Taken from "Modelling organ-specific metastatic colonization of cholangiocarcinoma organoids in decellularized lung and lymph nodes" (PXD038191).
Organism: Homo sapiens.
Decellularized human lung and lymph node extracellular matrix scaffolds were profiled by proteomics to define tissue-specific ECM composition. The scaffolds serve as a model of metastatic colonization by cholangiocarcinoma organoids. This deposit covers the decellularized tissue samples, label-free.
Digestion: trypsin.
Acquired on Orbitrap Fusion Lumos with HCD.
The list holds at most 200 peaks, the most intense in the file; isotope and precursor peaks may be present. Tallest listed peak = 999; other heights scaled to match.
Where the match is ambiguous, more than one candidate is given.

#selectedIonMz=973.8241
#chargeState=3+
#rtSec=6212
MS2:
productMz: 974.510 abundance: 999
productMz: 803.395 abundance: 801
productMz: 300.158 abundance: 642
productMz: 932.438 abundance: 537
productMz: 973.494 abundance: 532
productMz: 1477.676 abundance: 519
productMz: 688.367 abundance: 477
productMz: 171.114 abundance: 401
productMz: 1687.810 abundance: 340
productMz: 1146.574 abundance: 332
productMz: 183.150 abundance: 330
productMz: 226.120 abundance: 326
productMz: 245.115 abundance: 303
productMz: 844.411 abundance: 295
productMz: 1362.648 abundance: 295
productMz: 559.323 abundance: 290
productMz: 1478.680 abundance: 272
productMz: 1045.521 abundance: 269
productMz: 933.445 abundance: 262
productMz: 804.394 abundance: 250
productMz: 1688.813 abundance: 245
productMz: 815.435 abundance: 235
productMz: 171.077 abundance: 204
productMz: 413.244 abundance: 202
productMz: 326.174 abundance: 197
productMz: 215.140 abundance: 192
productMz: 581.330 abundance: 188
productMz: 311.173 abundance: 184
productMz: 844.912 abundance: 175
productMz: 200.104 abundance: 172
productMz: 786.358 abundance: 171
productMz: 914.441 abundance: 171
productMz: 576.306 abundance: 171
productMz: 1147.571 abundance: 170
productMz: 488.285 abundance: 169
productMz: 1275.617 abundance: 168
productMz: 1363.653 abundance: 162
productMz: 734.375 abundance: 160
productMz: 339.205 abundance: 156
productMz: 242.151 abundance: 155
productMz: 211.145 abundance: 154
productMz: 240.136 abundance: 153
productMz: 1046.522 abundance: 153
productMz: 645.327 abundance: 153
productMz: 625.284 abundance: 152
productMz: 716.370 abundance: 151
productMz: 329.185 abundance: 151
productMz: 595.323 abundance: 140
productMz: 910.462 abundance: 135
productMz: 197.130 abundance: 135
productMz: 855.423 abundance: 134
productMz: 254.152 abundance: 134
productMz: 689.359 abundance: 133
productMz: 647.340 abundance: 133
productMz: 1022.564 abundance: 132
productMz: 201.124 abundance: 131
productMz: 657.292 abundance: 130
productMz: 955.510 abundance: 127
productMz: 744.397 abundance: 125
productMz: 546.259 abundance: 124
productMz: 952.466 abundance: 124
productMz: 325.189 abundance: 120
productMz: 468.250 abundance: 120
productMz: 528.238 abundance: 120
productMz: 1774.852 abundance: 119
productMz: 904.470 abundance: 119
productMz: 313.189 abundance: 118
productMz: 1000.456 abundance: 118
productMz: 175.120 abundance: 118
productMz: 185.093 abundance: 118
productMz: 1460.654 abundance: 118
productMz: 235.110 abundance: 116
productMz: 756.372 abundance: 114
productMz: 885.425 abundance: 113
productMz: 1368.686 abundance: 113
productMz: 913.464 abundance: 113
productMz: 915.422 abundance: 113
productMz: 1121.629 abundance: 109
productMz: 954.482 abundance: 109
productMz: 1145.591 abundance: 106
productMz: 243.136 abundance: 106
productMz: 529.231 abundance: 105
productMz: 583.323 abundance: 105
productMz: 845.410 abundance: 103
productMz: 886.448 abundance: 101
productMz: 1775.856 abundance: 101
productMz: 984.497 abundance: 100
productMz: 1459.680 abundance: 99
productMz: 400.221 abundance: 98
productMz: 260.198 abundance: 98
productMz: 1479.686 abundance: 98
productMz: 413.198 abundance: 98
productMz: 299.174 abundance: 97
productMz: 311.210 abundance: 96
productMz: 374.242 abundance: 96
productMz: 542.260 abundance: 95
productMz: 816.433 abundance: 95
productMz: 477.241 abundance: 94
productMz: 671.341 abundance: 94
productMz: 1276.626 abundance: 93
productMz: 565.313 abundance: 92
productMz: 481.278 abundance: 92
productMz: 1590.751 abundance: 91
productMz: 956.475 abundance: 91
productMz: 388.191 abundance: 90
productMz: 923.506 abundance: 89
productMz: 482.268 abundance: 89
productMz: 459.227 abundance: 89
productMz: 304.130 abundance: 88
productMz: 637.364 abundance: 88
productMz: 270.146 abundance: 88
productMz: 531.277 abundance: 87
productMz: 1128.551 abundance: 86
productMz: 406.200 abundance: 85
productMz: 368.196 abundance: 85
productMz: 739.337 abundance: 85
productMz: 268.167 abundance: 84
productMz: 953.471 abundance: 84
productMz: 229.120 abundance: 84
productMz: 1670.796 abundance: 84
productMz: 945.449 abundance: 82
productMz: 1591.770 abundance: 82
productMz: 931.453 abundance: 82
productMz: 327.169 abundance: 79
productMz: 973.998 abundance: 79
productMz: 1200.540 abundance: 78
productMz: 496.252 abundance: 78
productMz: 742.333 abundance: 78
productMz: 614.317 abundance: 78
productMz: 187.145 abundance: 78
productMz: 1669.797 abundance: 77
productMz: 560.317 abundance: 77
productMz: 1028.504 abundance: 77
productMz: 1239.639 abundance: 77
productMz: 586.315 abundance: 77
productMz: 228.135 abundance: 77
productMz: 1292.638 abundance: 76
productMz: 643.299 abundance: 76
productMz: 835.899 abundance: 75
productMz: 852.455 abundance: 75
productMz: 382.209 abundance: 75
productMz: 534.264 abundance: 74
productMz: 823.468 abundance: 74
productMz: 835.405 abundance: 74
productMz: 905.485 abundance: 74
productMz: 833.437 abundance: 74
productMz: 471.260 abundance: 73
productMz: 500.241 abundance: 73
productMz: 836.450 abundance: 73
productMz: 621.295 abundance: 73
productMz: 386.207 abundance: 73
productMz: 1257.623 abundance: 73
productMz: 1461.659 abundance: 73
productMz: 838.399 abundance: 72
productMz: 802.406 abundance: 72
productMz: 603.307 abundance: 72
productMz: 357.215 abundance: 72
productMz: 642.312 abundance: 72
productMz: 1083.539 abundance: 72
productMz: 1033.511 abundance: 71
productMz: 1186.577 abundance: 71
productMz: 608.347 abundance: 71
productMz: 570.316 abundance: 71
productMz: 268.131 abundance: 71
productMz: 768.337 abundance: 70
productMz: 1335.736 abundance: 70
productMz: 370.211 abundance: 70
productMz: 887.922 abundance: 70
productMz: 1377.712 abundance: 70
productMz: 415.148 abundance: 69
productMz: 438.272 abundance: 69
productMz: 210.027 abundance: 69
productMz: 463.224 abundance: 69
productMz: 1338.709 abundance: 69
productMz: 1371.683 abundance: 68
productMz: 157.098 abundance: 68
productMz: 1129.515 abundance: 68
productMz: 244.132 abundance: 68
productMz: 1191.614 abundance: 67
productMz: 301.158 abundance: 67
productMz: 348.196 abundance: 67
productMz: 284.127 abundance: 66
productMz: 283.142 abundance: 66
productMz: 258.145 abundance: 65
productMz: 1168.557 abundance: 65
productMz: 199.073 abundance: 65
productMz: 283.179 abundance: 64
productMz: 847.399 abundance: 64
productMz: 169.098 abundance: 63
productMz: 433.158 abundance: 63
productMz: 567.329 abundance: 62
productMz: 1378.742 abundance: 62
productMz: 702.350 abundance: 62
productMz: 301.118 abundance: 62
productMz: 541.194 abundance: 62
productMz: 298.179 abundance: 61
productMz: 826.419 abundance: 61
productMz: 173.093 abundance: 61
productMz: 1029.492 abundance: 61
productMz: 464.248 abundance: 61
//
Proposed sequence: AVEIYASVAQLSPLDSETLEN[Deamidated]EANNIK (95%)
PTMs: deamidation on N21
Molecular formula: C126H203N31O48
Calculated mass: 2918.4397 Da
Mass error: +3.7 ppm
Matched intensity: 52%
Bonds covered: 22 of 26
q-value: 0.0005
Residues the ladder does not order: A1-V2, A9-L11, I26-K27
Marked peaks:
157.098	SP-CO internal
171.114	b2
183.150	PL-CO internal
185.093	SP internal
187.145	TL-CO internal
197.130	TL-H2O internal
200.104	AQ internal
201.124	LS internal
211.145	PL internal
215.140	TL internal
228.135	NI internal
229.120	VE internal
235.110	YA internal
240.136	ASV-H2O internal
242.151	QL internal
243.136	EI internal
258.145	ASV internal
260.198	y2
298.179	LSP internal
299.174	VAQ internal
300.158	b3
311.173	QLS-H2O internal
313.189	AQL internal
326.174	PLD internal
329.185	QLS internal
348.196	IYA internal
357.215	y3-NH3
374.242	y3
386.207	SVAQ internal
388.191	EIY-H2O internal
400.221	AQLS internal
406.200	EIY internal
413.244	b4
433.158	DSET internal
471.260	y4-NH3
488.285	y4
559.323	y5
576.306	b5
643.299	PLDSET internal
647.340	b6
671.341	y6-NH3
688.367	y6
716.370	b7-H2O
734.375	b7
739.337	y13++
803.395	y7
804.394	y7 isotope
815.435	b8-H2O
816.433	b8-H2O isotope
833.437	b8
835.405	y15-H2O++
835.899	y15-H2O++ isotope
844.411	y15++
844.912	y15++ isotope
845.410	y15++ 2nd isotope
887.922	y16++
932.438	y8
933.445	y8 isotope
1028.504	y9-NH3
1045.521	y9
1046.522	y9 isotope
1128.551	y10-H2O
1146.574	y10
1147.571	y10 isotope
1275.617	y11
1276.626	y11 isotope
1362.648	y12
1363.653	y12 isotope
1460.654	y13-NH3
1461.659	y13-NH3 isotope
1477.676	y13
1478.680	y13 isotope
1479.686	y13 2nd isotope
1590.751	y14
1669.797	y15-H2O
1670.796	y15-H2O isotope
1687.810	y15
1688.813	y15 isotope
1774.852	y16
1775.856	y16 isotope